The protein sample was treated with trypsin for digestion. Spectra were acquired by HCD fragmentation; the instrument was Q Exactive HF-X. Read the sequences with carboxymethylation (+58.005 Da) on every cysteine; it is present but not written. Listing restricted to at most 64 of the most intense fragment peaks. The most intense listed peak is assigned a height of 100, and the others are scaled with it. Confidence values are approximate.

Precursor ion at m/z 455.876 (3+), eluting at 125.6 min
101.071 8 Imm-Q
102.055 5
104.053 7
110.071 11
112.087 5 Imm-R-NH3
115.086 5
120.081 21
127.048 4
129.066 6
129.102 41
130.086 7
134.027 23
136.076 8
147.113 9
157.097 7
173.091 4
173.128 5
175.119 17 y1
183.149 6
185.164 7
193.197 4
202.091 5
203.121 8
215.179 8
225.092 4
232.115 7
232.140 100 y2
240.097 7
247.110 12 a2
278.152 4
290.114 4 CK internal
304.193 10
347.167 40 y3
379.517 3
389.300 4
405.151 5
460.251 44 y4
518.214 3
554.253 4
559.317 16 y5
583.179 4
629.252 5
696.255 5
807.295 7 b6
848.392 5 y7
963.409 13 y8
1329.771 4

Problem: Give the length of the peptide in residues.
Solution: 11 residues long.

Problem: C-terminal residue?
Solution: R, that is, arginine.

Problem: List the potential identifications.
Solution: LCKDCQVIDGR - almost certain

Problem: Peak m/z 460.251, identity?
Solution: For m/z 460.251, the assignment is y4: the last 4 residues (IDGR), charge 1+.

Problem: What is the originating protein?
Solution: Tubulin polymerization promoting protein (TPPP, A0A8I3WH90, Callithrix jacchus), residues 140 to 150 (not unique: other genes encoding it, 1).